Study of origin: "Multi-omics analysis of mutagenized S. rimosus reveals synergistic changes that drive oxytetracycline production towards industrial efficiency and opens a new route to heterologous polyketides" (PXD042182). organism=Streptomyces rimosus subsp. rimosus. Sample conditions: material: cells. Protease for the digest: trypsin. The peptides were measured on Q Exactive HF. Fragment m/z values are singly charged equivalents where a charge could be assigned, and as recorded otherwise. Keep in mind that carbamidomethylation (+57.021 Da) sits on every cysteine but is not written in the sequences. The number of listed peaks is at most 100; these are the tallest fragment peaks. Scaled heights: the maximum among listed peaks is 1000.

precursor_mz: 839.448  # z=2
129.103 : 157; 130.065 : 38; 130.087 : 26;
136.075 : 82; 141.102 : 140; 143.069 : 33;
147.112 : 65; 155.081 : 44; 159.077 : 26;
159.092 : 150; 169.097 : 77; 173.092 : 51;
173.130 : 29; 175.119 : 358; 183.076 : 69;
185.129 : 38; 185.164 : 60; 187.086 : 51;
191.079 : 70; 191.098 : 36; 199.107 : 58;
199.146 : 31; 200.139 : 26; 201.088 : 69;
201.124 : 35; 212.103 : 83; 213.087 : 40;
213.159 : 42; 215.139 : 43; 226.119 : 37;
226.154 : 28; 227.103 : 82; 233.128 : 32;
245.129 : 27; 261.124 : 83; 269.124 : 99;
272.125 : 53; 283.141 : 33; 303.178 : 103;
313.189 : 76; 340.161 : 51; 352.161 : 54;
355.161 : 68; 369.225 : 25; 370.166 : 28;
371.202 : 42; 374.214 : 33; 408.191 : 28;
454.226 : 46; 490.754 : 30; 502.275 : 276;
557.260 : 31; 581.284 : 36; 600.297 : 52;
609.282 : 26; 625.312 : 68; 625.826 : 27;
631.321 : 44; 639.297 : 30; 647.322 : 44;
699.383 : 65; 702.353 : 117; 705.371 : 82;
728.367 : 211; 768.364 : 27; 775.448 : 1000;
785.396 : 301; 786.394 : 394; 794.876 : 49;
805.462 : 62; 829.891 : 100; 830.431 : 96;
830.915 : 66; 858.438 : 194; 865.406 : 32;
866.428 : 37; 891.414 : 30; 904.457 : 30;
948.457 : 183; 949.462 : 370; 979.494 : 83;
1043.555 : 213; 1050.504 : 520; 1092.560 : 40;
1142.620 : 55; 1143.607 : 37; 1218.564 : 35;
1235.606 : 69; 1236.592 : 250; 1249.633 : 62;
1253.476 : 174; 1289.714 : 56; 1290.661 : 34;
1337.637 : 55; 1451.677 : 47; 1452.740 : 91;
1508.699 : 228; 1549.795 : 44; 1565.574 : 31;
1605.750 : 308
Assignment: KPYFVGKPNPLMMR [good, 90%]
Modifications: none | Formula: C78H124N20O17S2 | Calculated mass: 1676.8895 Da | Matched intensity: 13% | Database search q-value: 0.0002 | From protein: Ribonucleotide monophosphatase NagD (nagD, A0ABY3ZAY2) | Precursor neutral mass: 1676.881 Da | Order not fixed by the main ion series: Y3-F4, G6-K7, P8-M13
Assigned peaks: 175.119 -> y1, 858.438 -> y7, 1043.555 -> y9, 1142.620 -> y10, 1452.740 -> y12, 1549.795 -> y13, 226.154 -> b2, 371.202 -> b3-H2O, 830.431 -> prec-H2O++, 136.075 -> Imm-Y